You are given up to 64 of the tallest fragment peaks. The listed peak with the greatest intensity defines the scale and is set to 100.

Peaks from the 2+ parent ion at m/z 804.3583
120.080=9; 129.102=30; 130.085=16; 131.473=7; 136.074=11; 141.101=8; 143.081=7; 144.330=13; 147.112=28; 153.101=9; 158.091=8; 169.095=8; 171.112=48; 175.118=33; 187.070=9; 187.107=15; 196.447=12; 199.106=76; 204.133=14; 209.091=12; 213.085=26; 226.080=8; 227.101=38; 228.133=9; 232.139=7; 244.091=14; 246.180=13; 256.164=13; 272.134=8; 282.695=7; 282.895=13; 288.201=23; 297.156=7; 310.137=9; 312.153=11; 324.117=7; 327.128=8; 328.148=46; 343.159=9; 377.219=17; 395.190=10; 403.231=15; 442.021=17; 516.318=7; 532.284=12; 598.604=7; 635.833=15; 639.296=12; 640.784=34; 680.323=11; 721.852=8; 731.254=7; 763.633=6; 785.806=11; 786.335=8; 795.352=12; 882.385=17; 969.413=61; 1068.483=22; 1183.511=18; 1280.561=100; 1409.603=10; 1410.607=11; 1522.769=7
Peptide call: TPEPDVSSDSSEMVK
Probability: 99%
Alternatives: none close
Modifications: none | Formula: C65H106N16O29S | Precursor mass error: -0.7 ppm | Bonds covered: 11 of 14 | Protein: Inhibitor of nuclear factor kappa-B kinase subunit alpha (CHUK, A0A671YKM0) | Protein positions: 591-605 | Order not shown by the fragments: T1-P2, S10-E12
Fragment matches: 147.112 (y1); 246.180 (y2); 377.219 (y3); 680.323 (y6); 795.352 (y7); 882.385 (y8); 969.413 (y9); 1068.483 (y10); 1183.511 (y11); 1280.561 (y12); 640.784 (y12²⁺); 1409.603 (y13); 199.106 (b2); 328.148 (b3); 639.296 (b6); 129.102 (y1-H2O); 130.085 (y1-NH3); 310.137 (b3-H2O); 171.112 (a2); 169.095 (internal VS-H2O); 187.107 (internal VS); 209.091 (internal PE-H2O); 213.085 (internal PD); 227.101 (internal PE); 312.153 (internal PDV); 1410.607 (y13 iso1)

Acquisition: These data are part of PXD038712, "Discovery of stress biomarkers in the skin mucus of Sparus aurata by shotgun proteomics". The biological material was derived from Sparus aurata. Sample details: material: skin mucus; treatment: hypoxia. Proteolysis: trypsin. The experiment used Q Exactive as its mass spectrometer.